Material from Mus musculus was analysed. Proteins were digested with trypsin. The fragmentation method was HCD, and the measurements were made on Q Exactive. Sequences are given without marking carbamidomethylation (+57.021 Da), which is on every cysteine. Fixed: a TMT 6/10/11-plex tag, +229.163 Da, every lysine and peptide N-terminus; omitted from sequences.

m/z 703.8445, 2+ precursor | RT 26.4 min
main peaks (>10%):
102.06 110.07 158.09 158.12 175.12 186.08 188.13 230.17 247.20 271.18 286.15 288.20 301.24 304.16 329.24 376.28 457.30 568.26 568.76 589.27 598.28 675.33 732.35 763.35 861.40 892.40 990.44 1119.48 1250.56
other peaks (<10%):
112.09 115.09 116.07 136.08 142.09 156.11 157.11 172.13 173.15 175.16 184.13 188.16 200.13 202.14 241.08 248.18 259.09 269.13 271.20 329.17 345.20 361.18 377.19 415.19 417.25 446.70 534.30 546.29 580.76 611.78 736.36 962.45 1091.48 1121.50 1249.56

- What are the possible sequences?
  * VQCDEEELR [confident]

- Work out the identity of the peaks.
  y1	175.12
y2	288.20
y3	417.25
y4	546.29
y5	675.33
b1	329.24
b2	457.30
b4	732.35
b5	861.40
b6	990.44
b7	1119.48
y1-H2O	157.11
y1-NH3	158.09
y2-NH3	271.18
a1	301.24
a6	962.45
a7	1091.48
immonium E	102.06
immonium R-NH3	112.09
tag ion	230.17

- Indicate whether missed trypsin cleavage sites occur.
  None present.